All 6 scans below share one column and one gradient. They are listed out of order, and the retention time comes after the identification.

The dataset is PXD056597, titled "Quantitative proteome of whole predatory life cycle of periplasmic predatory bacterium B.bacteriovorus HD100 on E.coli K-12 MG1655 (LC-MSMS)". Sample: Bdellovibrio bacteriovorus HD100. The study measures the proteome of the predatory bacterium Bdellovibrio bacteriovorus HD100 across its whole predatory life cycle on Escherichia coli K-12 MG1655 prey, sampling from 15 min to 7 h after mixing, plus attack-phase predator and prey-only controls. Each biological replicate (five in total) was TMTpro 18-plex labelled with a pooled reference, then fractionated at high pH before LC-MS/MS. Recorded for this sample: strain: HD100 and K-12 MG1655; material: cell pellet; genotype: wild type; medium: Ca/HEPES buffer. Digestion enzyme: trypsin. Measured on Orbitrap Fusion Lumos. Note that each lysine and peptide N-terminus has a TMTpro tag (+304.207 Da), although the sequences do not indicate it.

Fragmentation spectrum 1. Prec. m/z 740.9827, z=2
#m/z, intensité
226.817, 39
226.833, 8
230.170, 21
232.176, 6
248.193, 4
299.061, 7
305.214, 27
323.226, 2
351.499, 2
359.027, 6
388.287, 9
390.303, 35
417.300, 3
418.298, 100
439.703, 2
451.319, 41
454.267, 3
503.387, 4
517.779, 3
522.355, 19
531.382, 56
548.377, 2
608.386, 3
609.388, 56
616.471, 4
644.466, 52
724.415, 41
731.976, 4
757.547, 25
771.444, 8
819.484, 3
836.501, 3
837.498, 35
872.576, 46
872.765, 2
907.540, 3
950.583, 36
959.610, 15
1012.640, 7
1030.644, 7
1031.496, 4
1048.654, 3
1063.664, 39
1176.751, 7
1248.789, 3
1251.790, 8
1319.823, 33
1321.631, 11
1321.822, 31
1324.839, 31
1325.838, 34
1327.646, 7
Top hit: IILLDSAK
Certainty: very high, 99%
Fragment assignments: intact tag at 305.214, a1 at 390.303, b1 at 418.298, y1 at 451.319, a2 at 503.387, y2 at 522.355, b2 at 531.382, y3 at 609.388, a3 at 616.471, b3 at 644.466, y4 at 724.415, precursor-H2O^2+ at 731.976, b4 at 757.547, y5-H2O at 819.484, y5 at 837.498, b5 at 872.576, y6 at 950.583, b6 at 959.610, b7-H2O at 1012.640, b7 at 1030.644, y7 at 1063.664
tR = 80.3 min

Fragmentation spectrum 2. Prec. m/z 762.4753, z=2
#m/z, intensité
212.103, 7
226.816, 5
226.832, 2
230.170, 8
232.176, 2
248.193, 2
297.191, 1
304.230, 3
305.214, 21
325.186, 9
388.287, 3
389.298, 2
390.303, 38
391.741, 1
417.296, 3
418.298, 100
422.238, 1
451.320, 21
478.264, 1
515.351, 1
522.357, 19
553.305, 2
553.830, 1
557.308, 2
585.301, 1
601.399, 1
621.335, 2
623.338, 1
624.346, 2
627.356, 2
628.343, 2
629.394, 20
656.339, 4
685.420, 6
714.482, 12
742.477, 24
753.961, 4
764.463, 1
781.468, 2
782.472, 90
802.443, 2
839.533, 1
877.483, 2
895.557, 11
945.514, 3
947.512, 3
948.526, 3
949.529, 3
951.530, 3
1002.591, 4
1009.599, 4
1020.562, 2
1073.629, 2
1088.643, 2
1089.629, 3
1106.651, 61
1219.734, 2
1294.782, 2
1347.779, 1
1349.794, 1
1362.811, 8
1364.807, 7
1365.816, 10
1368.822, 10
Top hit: LPNLPYAK
Certainty: very high, 99%
Fragment assignments: internal-PN at 212.103, intact tag at 305.214, internal-PNL at 325.186, a1 at 390.303, y4^2+ at 391.741, b1 at 418.298, internal-PNLP at 422.238, y1 at 451.320, b2 at 515.351, y2 at 522.357, y7^2+ at 553.830, internal-PNLPY at 585.301, a3 at 601.399, b3 at 629.394, internal-PNLPYA at 656.339, y3 at 685.420, a4 at 714.482, b4 at 742.477, precursor-NH3^2+ at 753.961, y4-H2O at 764.463, y4 at 782.472, b5 at 839.533, y5 at 895.557, b6 at 1002.591, y6 at 1009.599, b7 at 1073.629, y7-NH3 at 1089.629, y7 at 1106.651
tR = 73.1 min

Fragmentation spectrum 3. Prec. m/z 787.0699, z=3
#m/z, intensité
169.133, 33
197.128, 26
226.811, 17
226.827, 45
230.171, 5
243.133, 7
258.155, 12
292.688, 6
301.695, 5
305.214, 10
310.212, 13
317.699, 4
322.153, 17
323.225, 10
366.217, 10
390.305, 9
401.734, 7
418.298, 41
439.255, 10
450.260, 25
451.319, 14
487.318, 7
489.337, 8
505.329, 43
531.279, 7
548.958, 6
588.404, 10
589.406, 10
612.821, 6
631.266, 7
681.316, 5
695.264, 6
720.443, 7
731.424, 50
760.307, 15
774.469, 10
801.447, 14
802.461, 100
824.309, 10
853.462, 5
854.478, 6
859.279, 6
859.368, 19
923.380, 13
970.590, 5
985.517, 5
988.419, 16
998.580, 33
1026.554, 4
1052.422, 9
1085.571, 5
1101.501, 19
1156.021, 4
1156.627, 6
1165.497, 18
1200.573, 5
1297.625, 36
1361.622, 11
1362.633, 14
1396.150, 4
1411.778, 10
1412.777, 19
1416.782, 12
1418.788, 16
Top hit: ISPEAPVPVLEVEEEDM[Oxidation]R
Certainty: very high, 99%
Fragment assignments: y2-CH4SO at 258.155, intact tag at 305.214, internal-PVL at 310.212, y2 at 322.153, a1 at 390.305, b1 at 418.298, internal-PVLE at 439.255, b2-H2O at 487.318, b2 at 505.329, y5-CH4SO at 631.266, y11^2+ at 681.316, y5 at 695.264, b4 at 731.424, y6-CH4SO at 760.307, a5 at 774.469, b5 at 802.461, y6 at 824.309, y7 at 923.380, a7 at 970.590, y8-CH4SO at 988.419, b7 at 998.580, y8 at 1052.422, y9-CH4SO at 1101.501, y9 at 1165.497, y10-CH4SO at 1200.573, y11-CH4SO at 1297.625, y11 at 1361.622, y11 iso1 at 1362.633
tR = 79.1 min

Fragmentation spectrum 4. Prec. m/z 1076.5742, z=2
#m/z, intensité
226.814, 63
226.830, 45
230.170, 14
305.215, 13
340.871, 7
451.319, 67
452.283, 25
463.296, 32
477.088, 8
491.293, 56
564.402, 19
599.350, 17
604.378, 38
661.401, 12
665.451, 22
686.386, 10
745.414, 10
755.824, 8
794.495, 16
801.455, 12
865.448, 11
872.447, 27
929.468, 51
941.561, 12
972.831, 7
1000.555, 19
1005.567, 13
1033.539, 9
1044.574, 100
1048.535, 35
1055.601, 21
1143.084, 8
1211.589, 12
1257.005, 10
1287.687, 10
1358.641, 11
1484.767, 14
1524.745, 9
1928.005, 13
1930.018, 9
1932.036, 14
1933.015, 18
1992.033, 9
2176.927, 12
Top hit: WLGGM[Oxidation]MTNFETIK
Certainty: very high, 99%
Fragment assignments: intact tag at 305.215, y1 at 451.319, a1 at 463.296, b1 at 491.293, y2 at 564.402, b2 at 604.378, b3 at 661.401, y3 at 665.451, y4 at 794.495, b5-CH4SO at 801.455, b5 at 865.448, y5 at 941.561, b7-CH4SO at 1033.539, precursor-CH4SO^2+ at 1044.574, y6 at 1055.601, b8 at 1211.589, y8 at 1287.687, b9 at 1358.641, y11-CH4SO at 1484.767, b11-CH4SO at 1524.745
tR = 84.4 min

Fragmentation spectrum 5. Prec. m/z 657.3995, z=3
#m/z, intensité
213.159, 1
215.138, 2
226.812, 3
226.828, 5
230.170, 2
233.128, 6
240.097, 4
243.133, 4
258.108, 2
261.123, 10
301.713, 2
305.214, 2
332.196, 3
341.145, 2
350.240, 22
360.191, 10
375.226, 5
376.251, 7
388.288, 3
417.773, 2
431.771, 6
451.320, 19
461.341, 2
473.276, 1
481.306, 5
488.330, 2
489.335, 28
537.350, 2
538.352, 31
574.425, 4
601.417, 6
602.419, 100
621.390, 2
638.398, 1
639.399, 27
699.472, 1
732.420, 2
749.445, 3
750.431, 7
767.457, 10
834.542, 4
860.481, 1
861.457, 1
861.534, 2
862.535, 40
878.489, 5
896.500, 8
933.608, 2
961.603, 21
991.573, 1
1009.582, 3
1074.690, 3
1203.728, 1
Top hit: ALIPYVIEQTSK
Certainty: very high, 99%
Fragment assignments: internal-VI at 213.159, internal-IE-CO at 215.138, internal-PY-CO at 233.128, internal-EQ-H2O at 240.097, internal-IE at 243.133, internal-EQ at 258.108, internal-PY at 261.123, intact tag at 305.214, internal-PYV at 360.191, y4-H2O^2+ at 375.226, b1 at 376.251, y1 at 451.320, a2 at 461.341, internal-IPYV at 473.276, b2 at 489.335, y2 at 538.352, a3 at 574.425, b3 at 602.419, y3-H2O at 621.390, y3 at 639.399, b4 at 699.472, y10-H2O^2+ at 732.420, y4-H2O at 749.445, y4-NH3 at 750.431, y4 at 767.457, a5 at 834.542, b5 at 862.535, y5-H2O at 878.489, y5 at 896.500, a6 at 933.608, b6 at 961.603, y6-H2O at 991.573, y6 at 1009.582, b7 at 1074.690, b8 at 1203.728
tR = 85.0 min

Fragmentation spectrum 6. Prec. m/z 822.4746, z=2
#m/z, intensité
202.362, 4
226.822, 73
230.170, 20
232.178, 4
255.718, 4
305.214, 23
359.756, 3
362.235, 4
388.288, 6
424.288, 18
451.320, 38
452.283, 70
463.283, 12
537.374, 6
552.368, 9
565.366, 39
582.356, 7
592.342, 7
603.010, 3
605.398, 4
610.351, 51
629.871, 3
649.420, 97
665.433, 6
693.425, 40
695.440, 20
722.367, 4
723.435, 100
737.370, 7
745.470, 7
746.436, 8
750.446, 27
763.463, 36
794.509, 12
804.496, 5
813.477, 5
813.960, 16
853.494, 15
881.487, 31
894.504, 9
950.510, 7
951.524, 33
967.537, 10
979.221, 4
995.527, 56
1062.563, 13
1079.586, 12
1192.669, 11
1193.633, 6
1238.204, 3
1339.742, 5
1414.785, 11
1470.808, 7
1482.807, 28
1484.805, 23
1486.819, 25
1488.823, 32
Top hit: FIQGMNPTK
Certainty: very high, 99%
Fragment assignments: intact tag at 305.214, a1 at 424.288, y1 at 451.320, b1 at 452.283, a2 at 537.374, y2 at 552.368, b2 at 565.366, y3 at 649.420, a3 at 665.433, b3 at 693.425, y4-NH3 at 746.436, b4 at 750.446, y4 at 763.463, precursor-H2O^2+ at 813.477, precursor-NH3^2+ at 813.960, a5 at 853.494, b5 at 881.487, y5 at 894.504, y6 at 951.524, a6 at 967.537, b6 at 995.527, y7-NH3 at 1062.563, y7 at 1079.586, y8 at 1192.669, b8 at 1193.633
tR = 66.4 min